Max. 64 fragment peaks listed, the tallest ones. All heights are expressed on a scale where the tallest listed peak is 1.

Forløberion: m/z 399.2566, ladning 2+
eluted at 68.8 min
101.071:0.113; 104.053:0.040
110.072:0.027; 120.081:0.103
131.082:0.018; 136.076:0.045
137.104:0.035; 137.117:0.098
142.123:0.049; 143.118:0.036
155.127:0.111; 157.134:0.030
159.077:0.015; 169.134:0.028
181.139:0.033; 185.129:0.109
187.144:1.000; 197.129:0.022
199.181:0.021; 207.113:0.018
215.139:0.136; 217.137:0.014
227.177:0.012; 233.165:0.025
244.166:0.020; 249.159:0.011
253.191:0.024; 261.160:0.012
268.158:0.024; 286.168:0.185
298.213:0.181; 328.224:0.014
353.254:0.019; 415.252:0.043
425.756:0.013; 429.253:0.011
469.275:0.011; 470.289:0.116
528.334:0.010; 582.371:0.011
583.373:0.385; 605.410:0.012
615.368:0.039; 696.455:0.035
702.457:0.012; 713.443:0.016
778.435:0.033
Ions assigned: 155.13 [y1 +K[+8.0142]]; 286.17 [y2 +M]; 470.29 [y4 +AL]; 583.37 [y5 +L]; 696.46 [y6 +I]; 215.14 [b2 +TI]; 328.22 [b3 +L]; 137.12 [y1-H2O]; 268.16 [y2-H2O]; 197.13 [b2-H2O]; 187.14 [a2]; 157.13 [int. LA-CO]; 185.13 [int. LA]; 199.18 [int. IL-CO]; 227.18 [int. IL]; 298.21 [int. ILA]; 429.25 [int. LALM]; 104.05 [immonium M]
First choice: TILALMK[+8.0142]
Chance of being right: 0.99
PTMs: a heavy SILAC label on K7; Precursor mass error: +1.8 ppm; Explained intensity: 75%; Backbone bonds with an ion: 5 of 6; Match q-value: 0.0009; Measured neutral mass: 796.499 Da; Order not shown by the fragments: A4-L5

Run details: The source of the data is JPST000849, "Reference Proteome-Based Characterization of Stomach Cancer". Origin (species): Homo sapiens. Sample details: strain: SNU-1; material: cells; health: stomach cancer; fraction: fraction 7. The peptides come from proteins digested with trypsin. Spectra from Q Exactive, fragmentation method HCD.